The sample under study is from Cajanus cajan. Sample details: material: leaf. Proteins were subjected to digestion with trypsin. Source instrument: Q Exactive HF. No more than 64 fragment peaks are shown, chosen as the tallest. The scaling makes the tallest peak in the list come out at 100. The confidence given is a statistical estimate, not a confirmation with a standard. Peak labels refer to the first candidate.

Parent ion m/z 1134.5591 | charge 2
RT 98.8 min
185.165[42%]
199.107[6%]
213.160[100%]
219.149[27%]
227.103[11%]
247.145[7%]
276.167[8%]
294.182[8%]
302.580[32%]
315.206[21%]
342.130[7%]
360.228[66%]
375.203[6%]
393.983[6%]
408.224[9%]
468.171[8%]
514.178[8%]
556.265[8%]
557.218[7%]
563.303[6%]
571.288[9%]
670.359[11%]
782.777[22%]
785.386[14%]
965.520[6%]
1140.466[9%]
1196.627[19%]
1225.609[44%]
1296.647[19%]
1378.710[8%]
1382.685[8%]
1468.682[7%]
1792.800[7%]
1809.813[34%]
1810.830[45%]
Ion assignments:
| m/z | ion |
|---|---|
| 213.16 | b2 |
| 360.23 | b3 |
| 1810.83 | y16 13C |
| 1225.61 | y10 |
| 185.17 | a2 |
| 1809.81 | y16 |
| 219.15 | int VF-28 |
| 1296.65 | y11 |
| 785.39 | y6 |
| 670.36 | y5 |
| 227.10 | int PE |
| 408.22 | y3 |
| 571.29 | y4 |
| 294.18 | y2 |
| 514.18 | int PEDGD |
| 556.27 | int PTELD |
| 1792.80 | y16-17 |
| 342.13 | int PED |
| 247.15 | int VF |
| 199.11 | int PT |
Best hit: LVFVPEDGDAPTELDVYNFK
Match probability: 0.99
Mods: none
Monoisotopic mass: 2267.0998 Da
Error: +1.7 ppm
Intensity explained: 74%
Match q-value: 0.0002
Protein's organism: Cajanus cajan
Observed mass: 2267.104 Da
Residues whose order the peaks leave open: L1-V2, P5-D9, P11-L14, F19-K20